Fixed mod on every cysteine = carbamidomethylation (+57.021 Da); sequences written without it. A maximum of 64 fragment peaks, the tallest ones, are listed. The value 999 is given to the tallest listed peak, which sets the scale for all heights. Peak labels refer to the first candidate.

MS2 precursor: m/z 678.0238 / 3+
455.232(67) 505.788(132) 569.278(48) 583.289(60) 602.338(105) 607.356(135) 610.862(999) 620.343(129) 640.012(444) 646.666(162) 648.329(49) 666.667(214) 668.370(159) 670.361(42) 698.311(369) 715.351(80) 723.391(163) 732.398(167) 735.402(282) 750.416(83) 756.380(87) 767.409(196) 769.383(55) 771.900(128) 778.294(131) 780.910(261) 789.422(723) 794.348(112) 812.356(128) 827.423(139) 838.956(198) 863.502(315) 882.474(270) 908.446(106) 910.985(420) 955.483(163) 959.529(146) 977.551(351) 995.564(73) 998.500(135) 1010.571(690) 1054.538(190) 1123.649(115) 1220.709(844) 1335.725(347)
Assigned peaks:
610.86,y10++
1220.71,y10+
789.42,y13++
1010.57,y8+
640.01,y17+++
910.99,y16++
1335.73,y11+
863.50,y7+
735.40,y6+
882.47,y15++
780.91,y13-NH3++
838.96,y14++
732.40,y12++
723.39,y12-H2O++
668.37,y11++
607.36,y5+
505.79,y8++
812.36,b8+
1123.65,y9+
794.35,b8-H2O+
602.34,y10-NH3++
455.23,b5+
583.29,int PGSVNQ
569.28,b6+
Leading candidate: NPGSVNQDPIFKQYSLPK - 99%
Mass error: +3.5 ppm
Bond coverage: 13 of 17
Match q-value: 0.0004
Measured neutral mass: 2031.050 Da
Residues whose order the peaks leave open: Y14-K18

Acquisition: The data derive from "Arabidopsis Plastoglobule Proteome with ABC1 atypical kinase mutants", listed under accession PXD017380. The sample was taken from Arabidopsis thaliana. Conditions of this sample: strain: Col-0; time: 2.5 weeks growth; medium: soil, 16 hour photoperiod. Protease used: trypsin. The mass spectrometer was Q Exactive.